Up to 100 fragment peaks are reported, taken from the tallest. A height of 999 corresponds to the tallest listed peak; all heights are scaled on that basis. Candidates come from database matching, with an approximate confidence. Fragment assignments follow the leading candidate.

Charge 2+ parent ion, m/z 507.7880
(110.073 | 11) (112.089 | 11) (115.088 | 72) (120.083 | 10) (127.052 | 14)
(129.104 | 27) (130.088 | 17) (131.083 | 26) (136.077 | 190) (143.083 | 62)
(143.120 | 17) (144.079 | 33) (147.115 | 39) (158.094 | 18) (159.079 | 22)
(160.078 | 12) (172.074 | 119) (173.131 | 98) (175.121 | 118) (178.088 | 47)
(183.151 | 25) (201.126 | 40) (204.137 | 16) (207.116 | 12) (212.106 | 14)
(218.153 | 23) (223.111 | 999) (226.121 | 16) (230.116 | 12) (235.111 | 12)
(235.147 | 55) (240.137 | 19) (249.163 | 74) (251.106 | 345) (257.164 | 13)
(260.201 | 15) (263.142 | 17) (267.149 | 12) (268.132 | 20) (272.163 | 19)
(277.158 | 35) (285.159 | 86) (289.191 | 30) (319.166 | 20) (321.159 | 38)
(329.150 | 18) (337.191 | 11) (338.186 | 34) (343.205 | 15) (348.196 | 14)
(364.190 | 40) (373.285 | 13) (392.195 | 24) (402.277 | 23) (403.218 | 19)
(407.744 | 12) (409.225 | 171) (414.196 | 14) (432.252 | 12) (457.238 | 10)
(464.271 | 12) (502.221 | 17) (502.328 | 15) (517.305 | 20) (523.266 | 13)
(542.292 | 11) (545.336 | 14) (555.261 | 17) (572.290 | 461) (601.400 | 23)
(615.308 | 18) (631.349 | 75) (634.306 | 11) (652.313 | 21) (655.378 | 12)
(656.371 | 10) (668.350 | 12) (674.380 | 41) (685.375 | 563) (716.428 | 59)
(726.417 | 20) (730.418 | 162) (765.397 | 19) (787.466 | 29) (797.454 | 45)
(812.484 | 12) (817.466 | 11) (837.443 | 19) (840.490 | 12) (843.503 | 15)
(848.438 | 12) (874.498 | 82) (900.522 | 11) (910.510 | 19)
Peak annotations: 129.10 = y1-H2O, 130.09 = y1-NH3, 144.08 = a2, 147.12 = y1, 172.07 = b2, 201.13 = y2-NH3, 218.15 = y2, 257.16 = a3, 267.15 = b3-H2O, 268.13 = b3-NH3, 272.16 = y3-NH3, 285.16 = b3, 289.19 = y3, 402.28 = y4, 517.31 = y5, 631.35 = y6, 730.42 = y7, 843.50 = y8, 900.52 = y9
Proposed sequence: NGIVNDLAAK [very likely, 90%]
Mass error: +10.7 ppm; Matched intensity: 15%; Bond coverage: 9 of 9; Organism: Leuconostoc gelidum

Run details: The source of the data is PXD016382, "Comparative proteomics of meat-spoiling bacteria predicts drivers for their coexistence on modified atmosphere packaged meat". Sample details: material: bacterial cells; medium: meat simulation medium; time: exponential growth phase. The proteins underwent trypsin digestion. Note that the data were acquired on Q Exactive HF-X with HCD fragmentation.